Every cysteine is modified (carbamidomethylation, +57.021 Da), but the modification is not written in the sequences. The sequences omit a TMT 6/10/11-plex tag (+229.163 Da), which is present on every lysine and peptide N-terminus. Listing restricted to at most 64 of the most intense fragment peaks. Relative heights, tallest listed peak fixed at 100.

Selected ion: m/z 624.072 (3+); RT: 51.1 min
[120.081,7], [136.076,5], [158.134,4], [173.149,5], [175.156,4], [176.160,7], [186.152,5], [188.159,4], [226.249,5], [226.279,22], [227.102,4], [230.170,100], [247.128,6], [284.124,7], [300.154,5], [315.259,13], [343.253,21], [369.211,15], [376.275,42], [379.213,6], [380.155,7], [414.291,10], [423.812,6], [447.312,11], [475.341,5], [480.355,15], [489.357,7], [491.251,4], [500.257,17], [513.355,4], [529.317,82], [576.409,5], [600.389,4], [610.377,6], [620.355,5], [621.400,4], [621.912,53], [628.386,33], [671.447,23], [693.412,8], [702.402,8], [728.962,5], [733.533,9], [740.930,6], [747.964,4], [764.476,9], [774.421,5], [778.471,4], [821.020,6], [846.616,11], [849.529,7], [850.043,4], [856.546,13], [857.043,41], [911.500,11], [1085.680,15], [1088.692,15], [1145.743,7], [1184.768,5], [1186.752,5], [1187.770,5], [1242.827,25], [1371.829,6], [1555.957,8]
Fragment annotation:
- y1, 376.275
- y2, 733.533
- y3, 846.616
- y3(2+), 423.812
- y4(2+), 480.355
- y7, 1242.827
- y7(2+), 621.912
- y8(2+), 671.447
- y9(2+), 728.962
- y10(2+), 764.476
- b1, 343.253
- b2, 414.291
- b3, 529.317
- b4, 628.386
- b7, 911.500
- b10(2+), 747.964
- b4-H2O, 610.377
- a1, 315.259
- a4, 600.389
- PGE internal, 284.124
- GEI internal, 300.154
- tag ion, 230.170
Candidates, best first:
  LADVPGEILKK (prob. 99%)
Modifications: only the fixed ones
Molecular formula: C78[13C]12H155N16[15N]3O22
Explained intensity: 60%
Bonds covered: 8 of 10
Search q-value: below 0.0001
Neutral mass: 1869.194 Da

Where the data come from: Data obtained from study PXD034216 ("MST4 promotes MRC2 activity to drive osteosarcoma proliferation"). This sample is of Homo sapiens origin. Sample conditions: strain: SaOS-2; material: osteosarcoma cells; tmt mix: MST4 overexpression and empty vector control, three replicates each. Cleavage enzyme: trypsin. Instrument and fragmentation method: Orbitrap Fusion, HCD.